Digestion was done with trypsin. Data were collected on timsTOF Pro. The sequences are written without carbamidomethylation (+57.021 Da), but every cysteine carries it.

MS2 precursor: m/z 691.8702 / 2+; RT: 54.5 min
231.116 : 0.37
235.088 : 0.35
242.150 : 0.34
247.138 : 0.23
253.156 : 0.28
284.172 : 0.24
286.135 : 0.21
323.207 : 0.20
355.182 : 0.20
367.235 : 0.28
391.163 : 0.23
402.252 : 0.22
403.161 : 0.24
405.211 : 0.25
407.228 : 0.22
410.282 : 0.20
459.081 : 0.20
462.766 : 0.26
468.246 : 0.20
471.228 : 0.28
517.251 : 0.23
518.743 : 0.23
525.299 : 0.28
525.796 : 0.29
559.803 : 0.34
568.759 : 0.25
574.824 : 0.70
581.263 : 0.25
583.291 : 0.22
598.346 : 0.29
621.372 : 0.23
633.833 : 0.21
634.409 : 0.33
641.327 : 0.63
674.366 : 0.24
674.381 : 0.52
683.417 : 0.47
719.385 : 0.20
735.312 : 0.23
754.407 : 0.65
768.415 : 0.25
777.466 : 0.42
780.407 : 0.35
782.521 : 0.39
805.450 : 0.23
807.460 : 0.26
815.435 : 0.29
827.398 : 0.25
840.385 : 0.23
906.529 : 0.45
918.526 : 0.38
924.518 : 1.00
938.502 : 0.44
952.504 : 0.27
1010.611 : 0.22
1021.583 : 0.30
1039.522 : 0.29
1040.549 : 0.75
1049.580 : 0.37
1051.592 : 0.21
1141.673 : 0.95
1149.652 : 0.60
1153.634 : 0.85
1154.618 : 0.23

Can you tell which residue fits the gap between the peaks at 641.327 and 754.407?
The step is 113.080; leucine or isoleucine (L/I) has residue mass 113.084 and matches it.

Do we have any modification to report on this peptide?
No modifications to list.

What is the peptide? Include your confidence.
VMLDGLLHGLVTD (99%)

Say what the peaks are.
235.088 [y2+] | 641.327 [y6+] | 754.407 [y7+] | 924.518 [y9+] | 462.766 [y9++] | 1039.522 [y10+] | 231.116 [b2+] | 1049.580 [b10+] | 525.299 [b10++] | 574.824 [b11++] | 1021.583 [a10+] | 525.796 [b10++ isotope]

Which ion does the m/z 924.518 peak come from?
Identity of m/z 924.518: y9+ - the last 9 residues (GLLHGLVTD), charge 1+.

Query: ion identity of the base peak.
The annotation at m/z 924.518 is y9+, which stands for the last 9 residues (GLLHGLVTD), charge 1+.